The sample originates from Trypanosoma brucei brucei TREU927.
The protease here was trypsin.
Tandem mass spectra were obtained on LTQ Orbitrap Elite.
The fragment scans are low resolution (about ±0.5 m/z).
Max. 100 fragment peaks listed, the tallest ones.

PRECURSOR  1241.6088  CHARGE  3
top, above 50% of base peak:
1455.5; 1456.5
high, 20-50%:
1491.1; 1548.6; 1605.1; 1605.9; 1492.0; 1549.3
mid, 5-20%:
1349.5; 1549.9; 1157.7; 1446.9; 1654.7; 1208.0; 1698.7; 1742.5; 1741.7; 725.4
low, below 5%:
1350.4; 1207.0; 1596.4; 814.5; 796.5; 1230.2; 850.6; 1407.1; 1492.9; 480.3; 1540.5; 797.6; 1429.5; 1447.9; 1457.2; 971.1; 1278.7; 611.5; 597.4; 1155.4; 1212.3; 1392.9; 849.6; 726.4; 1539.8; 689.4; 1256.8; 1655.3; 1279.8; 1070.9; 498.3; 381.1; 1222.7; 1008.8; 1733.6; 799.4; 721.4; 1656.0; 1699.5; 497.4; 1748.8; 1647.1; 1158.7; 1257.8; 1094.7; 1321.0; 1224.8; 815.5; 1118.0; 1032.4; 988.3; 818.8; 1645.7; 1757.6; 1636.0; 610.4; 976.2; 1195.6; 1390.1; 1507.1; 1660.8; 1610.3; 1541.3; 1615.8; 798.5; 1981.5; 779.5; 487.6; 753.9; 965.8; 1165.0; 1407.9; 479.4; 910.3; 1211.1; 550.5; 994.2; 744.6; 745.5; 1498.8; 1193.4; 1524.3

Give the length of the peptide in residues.
Number of residues: 34.

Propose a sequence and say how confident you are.
QISSVLDAPDGEVVSYDEALQEVGKEDQFIASQR (confident)

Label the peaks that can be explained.
689.4 [y12++], 725.4 [b7-H2O], 796.5 [b8-H2O], 814.5 [b8], 815.5 [b8 isotope], 849.6 [y7], 1278.7 [y11], 1279.8 [y11 isotope], 1349.5 [y24++], 1407.1 [y25++], 1455.5 [y26++], 1491.1 [y27++], 1548.6 [y28++], 1605.1 [y29++], 1654.7 [y30++], 1741.7 [y32++]

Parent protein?
Uncharacterized protein (Tb04.2L9.800, Q581S8), residues 593 to 626.

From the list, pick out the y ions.
y7, y11, y12, y24, y25, y26, y27, y28, y29, y30 and y32.

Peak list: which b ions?
b8.